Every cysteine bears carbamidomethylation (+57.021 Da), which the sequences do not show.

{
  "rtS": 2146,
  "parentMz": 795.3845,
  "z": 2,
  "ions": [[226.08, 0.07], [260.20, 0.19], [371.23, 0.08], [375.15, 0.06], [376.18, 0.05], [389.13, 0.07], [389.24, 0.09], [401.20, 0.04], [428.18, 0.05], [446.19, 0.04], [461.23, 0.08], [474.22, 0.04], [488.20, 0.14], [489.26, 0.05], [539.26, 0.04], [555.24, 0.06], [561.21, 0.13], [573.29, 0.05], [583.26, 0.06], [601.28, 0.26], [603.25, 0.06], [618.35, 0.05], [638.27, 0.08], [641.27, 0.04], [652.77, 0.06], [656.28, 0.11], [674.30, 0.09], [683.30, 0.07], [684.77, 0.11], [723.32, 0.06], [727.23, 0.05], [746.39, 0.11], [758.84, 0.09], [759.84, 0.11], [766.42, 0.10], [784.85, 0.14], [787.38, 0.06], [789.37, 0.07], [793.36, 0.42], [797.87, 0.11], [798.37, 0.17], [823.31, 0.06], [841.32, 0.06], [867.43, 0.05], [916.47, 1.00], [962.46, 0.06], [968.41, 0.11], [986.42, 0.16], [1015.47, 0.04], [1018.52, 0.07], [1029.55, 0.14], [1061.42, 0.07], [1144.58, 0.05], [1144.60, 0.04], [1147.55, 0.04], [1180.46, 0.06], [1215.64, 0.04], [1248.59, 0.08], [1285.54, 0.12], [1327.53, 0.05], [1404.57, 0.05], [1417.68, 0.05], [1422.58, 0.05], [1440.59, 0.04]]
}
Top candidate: ATSDADLPSSALDQAK
Estimated confidence: 0.90
PTMs: none | Formula: C65H108N18O28 | Calculated mass: 1588.7580 Da | Share of listed intensity explained: 31% | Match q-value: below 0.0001 | Residues the ladder does not order: A1-T2, S3-D4, P8-L12, D13-K16
Identified fragments:
| m/z | ion |
|---|---|
| 375.15 | b4 |
| 389.13 | internal SDAD |
| 401.20 | y8-H2O++ |
| 428.18 | b5-H2O |
| 446.19 | b5 |
| 461.23 | y4 |
| 561.21 | b6 |
| 656.28 | b7-H2O |
| 674.30 | b7 |
| 916.47 | y9 |
| 1029.55 | y10 |
| 1144.58 | y11 |
| 1417.68 | y14 |

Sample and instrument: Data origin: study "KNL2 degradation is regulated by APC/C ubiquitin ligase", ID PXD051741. Sample species: Arabidopsis thaliana. Digestion protease: trypsin. Note that the instrument was maXis.